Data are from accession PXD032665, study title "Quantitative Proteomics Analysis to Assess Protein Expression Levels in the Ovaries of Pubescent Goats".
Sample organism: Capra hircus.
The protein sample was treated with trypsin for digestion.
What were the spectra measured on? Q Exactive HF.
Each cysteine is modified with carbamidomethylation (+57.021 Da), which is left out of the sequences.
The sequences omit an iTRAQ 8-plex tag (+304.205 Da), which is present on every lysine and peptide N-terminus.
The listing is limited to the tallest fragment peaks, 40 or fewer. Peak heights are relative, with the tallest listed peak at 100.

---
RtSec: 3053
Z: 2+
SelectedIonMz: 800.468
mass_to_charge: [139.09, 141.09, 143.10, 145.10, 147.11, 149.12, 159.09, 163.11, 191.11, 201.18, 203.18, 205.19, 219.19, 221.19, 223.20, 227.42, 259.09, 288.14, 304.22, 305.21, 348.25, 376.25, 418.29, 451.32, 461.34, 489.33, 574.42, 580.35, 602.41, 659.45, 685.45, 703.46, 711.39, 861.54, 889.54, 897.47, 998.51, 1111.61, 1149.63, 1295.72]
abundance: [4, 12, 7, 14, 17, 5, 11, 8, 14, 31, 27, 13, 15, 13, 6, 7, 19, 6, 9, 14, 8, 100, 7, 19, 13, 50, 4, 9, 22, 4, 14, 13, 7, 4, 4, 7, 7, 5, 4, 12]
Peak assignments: y1 (451.32) | y2 (580.35) | y3 (711.39) | y4 (897.47) | y5 (998.51) | y6 (1111.61) | b1 (376.25) | b2 (489.33) | b3 (602.41) | b4 (703.46) | b5 (889.54) | b7 (1149.63) | b4-H2O (685.45) | a1 (348.25) | a2 (461.34) | a3 (574.42) | a5 (861.54) | imm. W (159.09) | cleaved tag (305.21)
Leading candidate: AIITWMEK
Est. probability: 99%
Next best: nothing close
Modified residues: only the fixed ones
Formula: C60[13C]14H122N16[15N]2O18S
Calculated mass: 1598.9316 Da
Bond coverage: 7 of 7
Neutral mass: 1598.921 Da